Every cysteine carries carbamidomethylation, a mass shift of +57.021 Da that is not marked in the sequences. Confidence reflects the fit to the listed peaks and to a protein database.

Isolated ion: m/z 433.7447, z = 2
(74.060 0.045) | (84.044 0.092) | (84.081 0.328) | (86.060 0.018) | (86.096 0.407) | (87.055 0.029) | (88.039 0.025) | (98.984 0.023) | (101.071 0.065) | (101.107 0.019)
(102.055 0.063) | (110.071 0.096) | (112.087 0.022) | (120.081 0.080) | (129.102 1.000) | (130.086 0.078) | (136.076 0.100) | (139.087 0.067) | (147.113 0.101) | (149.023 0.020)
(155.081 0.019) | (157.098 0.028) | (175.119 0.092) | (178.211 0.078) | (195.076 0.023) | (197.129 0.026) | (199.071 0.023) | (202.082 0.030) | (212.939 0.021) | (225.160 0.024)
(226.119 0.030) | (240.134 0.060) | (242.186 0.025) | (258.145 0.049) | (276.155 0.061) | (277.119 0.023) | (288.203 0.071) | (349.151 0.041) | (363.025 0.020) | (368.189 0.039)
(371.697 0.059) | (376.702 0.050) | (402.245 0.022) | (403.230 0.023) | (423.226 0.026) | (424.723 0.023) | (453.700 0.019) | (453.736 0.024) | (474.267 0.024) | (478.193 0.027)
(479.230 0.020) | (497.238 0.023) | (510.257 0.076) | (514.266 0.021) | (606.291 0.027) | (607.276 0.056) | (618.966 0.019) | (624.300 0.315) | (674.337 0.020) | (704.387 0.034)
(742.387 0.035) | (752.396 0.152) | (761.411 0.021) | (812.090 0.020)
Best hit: KLGT(ph)VIR, secure
Explained intensity: 23%
Interpreted peaks: y1 (175.119); y2 (288.203); b2 (242.186); y5-H2O (607.276); b2-NH3 (225.160); a1 (101.107); imm. K-NH3 (84.081); imm. L/I (86.096); imm. R-NH3 (112.087)

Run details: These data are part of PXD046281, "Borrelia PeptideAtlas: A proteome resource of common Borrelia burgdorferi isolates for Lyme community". Species sampled: Borreliella burgdorferi. Proteome resource for common Borrelia burgdorferi isolates, built from total proteome, secretome and membrane proteome datasets of laboratory and infective isolates grown under different conditions. These runs cover B31 in stationary phase, surface-biotinylated membrane proteome of B31-5A4, and a high pH fractionated total proteome of B31-5A4. Sample conditions: run type: fraction series; strain: B31-5A4; extract: total proteome, high pH reversed-phase fractionation; fraction: fraction 12.